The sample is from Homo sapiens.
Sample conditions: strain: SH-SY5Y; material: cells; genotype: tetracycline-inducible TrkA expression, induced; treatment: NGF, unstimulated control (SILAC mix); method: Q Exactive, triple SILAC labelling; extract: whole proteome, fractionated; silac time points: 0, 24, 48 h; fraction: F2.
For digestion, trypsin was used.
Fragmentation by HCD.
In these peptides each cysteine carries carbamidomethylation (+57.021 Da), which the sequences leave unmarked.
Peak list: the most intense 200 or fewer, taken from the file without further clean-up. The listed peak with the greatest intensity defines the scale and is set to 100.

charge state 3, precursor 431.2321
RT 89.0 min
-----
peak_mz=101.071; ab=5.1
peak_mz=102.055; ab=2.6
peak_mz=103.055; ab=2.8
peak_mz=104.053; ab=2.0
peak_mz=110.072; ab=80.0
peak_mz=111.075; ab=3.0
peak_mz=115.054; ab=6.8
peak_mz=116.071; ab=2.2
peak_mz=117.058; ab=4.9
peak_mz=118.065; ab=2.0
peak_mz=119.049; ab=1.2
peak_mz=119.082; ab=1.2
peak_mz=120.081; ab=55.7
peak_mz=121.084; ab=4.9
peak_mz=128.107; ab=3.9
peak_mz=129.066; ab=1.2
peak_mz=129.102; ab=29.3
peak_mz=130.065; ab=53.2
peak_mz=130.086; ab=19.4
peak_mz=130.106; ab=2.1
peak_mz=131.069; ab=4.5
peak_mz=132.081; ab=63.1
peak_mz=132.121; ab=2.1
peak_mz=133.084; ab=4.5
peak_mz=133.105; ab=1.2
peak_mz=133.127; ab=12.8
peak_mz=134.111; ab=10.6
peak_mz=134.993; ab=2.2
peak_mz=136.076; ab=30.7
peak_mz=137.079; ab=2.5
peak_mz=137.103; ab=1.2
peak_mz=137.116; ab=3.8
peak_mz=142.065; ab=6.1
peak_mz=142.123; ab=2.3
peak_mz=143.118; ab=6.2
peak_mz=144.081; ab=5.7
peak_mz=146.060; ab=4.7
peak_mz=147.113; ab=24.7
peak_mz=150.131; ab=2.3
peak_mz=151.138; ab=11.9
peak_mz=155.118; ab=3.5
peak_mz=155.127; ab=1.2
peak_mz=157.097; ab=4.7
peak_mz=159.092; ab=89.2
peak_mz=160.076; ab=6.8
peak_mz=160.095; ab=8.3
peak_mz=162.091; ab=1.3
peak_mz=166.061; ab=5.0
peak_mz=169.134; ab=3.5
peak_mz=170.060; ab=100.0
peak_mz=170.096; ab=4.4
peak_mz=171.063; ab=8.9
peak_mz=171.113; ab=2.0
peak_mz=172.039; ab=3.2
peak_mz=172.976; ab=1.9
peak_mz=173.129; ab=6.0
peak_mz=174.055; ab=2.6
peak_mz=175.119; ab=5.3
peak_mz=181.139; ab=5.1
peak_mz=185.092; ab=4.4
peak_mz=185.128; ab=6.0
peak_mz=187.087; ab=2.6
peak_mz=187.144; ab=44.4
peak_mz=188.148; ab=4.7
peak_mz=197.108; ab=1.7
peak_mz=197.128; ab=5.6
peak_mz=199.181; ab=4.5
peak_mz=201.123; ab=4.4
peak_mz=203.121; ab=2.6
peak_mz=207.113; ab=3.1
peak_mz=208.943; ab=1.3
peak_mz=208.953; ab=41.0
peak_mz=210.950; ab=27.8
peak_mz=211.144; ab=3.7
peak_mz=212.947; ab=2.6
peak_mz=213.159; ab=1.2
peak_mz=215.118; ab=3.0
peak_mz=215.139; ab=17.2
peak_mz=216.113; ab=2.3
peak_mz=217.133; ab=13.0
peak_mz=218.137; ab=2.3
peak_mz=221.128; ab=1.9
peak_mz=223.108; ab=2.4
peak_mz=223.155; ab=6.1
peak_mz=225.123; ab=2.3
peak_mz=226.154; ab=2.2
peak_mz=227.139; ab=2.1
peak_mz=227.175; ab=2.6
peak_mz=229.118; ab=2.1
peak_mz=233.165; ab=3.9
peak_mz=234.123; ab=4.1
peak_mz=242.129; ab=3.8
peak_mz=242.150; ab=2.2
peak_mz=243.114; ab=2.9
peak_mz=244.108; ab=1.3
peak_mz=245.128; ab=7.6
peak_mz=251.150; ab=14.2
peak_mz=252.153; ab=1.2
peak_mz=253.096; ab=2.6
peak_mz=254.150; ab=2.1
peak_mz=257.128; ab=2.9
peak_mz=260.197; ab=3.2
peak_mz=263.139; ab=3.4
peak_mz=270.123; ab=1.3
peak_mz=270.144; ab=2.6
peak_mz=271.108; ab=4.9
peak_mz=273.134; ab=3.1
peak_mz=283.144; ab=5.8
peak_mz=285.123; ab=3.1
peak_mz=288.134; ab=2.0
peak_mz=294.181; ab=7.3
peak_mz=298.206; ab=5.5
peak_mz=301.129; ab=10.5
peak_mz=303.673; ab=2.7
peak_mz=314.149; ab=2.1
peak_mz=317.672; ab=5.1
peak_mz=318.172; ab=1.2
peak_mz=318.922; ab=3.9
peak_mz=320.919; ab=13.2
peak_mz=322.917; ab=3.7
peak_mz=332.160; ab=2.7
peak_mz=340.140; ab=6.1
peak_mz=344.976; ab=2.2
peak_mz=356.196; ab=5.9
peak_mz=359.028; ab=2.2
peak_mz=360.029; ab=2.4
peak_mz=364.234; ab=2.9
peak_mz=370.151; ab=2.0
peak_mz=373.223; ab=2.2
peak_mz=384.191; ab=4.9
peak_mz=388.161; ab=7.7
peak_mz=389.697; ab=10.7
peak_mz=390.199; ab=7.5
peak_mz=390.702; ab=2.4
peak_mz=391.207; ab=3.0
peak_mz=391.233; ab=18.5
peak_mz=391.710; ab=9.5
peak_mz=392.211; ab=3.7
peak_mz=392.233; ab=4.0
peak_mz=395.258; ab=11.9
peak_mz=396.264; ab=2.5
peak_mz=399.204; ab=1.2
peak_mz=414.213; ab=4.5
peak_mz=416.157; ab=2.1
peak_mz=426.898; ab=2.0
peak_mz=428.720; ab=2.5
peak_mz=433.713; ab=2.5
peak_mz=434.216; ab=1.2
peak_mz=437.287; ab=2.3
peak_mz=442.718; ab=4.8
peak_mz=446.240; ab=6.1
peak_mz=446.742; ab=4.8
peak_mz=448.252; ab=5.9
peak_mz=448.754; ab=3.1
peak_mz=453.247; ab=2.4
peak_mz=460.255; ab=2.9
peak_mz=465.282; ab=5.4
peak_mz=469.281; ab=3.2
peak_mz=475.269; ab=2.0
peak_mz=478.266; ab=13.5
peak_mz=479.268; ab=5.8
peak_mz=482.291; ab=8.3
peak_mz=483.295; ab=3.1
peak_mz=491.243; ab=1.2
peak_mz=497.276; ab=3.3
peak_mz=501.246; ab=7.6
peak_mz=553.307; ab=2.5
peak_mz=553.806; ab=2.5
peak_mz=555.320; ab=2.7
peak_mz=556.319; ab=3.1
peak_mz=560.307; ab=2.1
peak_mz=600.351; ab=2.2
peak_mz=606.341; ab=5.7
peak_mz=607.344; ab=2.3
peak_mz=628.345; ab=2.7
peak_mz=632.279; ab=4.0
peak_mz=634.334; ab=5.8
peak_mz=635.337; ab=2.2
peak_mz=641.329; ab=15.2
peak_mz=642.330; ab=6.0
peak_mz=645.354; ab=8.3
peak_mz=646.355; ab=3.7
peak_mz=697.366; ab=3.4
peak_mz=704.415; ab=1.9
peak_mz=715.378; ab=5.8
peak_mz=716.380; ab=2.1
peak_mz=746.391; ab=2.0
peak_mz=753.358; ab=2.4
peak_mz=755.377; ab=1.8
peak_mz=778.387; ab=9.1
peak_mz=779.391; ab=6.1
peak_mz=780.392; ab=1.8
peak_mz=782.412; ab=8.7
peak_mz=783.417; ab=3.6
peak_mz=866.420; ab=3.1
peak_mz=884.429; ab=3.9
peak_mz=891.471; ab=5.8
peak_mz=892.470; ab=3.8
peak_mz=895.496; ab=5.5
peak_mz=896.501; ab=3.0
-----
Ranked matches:
1. WTILHYSPFK: 99%
Calculated monoisotopic mass: 1290.6761 Da
Precursor mass error: -1.3 ppm
Backbone bonds with an ion: 9 of 9
Neutral mass: 1290.674 Da
Order not shown by the fragments: none
Fragment annotation:
m/z 110.072: imm. H
m/z 111.075: imm. H isotope
m/z 120.081: imm. F
m/z 121.084: imm. F isotope
m/z 129.102: y1-H2O
m/z 130.086: y1-NH3
m/z 130.106: y1-H2O isotope
m/z 136.076: imm. Y
m/z 137.079: imm. Y isotope
m/z 147.113: y1
m/z 159.092: imm. W
m/z 160.095: imm. W isotope
m/z 270.123: b2-H2O
m/z 288.134: b2
m/z 294.181: y2
m/z 314.149: int SPF-H2O
m/z 332.160: int SPF
m/z 364.234: int ILH
m/z 370.151: int HYS-H2O
m/z 373.223: a3
m/z 388.161: int HYS
m/z 389.697: y6^2+
m/z 390.199: y6^2+ isotope
m/z 390.702: y6^2+ 2nd isotope
m/z 391.233: y3
m/z 392.233: y3 isotope
m/z 414.213: int LHY
m/z 446.240: y7^2+
m/z 446.742: y7^2+ isotope
m/z 460.255: y4-H2O
m/z 465.282: int TILH
m/z 478.266: y4
m/z 479.268: y4 isotope
m/z 501.246: int LHYS
m/z 553.307: y9^2+
m/z 553.806: y9^2+ isotope
m/z 641.329: y5
m/z 642.330: y5 isotope
m/z 778.387: y6
m/z 779.391: y6 isotope
m/z 780.392: y6 2nd isotope
m/z 891.471: y7
m/z 892.470: y7 isotope